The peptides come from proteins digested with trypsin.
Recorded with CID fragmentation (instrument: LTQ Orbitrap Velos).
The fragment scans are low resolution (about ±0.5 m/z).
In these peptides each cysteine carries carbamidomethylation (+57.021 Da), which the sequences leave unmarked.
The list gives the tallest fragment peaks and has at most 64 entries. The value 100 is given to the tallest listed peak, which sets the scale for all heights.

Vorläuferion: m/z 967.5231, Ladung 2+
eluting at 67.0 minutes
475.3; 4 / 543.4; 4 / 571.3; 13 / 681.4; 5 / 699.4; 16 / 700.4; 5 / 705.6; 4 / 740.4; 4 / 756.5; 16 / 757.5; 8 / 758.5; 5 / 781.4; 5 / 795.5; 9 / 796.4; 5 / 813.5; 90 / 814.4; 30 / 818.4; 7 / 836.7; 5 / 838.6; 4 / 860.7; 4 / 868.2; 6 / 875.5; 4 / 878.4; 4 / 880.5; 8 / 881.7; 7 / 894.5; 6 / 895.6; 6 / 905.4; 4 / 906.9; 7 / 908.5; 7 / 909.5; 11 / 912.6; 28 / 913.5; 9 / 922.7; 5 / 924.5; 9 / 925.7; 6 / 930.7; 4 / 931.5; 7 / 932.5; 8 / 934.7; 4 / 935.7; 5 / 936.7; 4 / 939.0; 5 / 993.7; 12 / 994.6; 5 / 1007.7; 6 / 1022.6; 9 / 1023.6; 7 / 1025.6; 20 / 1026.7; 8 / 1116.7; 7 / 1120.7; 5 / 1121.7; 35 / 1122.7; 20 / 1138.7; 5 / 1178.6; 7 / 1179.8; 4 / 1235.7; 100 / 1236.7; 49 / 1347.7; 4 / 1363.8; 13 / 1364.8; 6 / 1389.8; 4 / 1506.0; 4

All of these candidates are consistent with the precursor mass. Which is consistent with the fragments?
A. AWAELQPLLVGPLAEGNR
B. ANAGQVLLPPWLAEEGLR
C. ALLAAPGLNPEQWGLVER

The answer is A. Matches among the b and y ions: 17 for A, 1 for B and 3 for C.

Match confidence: high, 99%
Peaks accounted for: 475.3 = y4, 543.4 = a5, 571.3 = b5, 681.4 = b6-H2O, 699.4 = b6, 700.4 = b6 isotope, 756.5 = y7, 757.5 = y7 isotope, 795.5 = y8-H2O, 813.5 = y8, 814.4 = y8 isotope, 894.5 = y9-H2O, 909.5 = b8, 912.6 = y9, 913.5 = y9 isotope, 932.5 = y17++, 1007.7 = y10-H2O, 1022.6 = b9, 1023.6 = b9 isotope, 1025.6 = y10, 1026.7 = y10 isotope, 1120.7 = y11-H2O, 1121.7 = b10, 1122.7 = b10 isotope, 1138.7 = y11, 1178.6 = b11, 1179.8 = b11 isotope, 1235.7 = y12, 1236.7 = y12 isotope, 1363.8 = y13, 1364.8 = y13 isotope